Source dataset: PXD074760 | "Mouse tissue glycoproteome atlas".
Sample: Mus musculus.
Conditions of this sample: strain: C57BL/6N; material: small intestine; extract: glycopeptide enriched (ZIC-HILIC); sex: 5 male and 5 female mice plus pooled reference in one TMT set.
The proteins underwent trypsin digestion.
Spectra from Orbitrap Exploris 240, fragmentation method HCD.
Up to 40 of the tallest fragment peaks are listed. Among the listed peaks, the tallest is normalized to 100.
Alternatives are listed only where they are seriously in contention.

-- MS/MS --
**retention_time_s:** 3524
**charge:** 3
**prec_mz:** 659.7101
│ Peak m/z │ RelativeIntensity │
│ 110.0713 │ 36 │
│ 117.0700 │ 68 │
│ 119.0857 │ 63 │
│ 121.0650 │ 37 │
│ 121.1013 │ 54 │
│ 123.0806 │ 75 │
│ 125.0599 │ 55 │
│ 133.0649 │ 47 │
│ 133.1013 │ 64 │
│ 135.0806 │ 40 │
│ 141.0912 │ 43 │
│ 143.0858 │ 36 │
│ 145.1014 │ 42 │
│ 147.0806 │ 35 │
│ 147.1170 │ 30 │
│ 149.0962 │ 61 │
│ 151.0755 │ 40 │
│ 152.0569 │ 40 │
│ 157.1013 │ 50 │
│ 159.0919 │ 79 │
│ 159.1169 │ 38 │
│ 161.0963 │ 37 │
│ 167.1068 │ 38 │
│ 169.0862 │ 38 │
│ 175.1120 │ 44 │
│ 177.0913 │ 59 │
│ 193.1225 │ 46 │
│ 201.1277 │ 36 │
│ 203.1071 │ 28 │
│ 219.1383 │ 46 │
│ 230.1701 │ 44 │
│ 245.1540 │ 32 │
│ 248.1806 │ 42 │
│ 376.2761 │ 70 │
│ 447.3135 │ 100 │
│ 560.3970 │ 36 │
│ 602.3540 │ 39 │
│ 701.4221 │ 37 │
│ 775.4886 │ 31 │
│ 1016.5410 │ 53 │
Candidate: [+229.1629]-VC[+57.0215]IVGSGNWGSAIAK[+229.1629] (0.99)
PTMs: a TMT 6/10/11-plex tag on the N-terminus, carbamidomethylation on C2 and a TMT 6/10/11-plex tag on K15; Elemental formula: C82[13C]8H147N21[15N]2O24S; Calculated mass: 1976.0919 Da; Mass error: +8.4 ppm; Taxon: Mus musculus; Neutral mass: 1976.108 Da; Residues the ladder does not order: V1-I3, G5-N8, G10-A12
Matched peaks: 376.2761: y1, 447.3135: y2, 560.3970: y3, 775.4886: y6, 602.3540: b3, 701.4221: b4, 1016.5410: b8, 159.0919: Imm-W, 230.1701: whole tag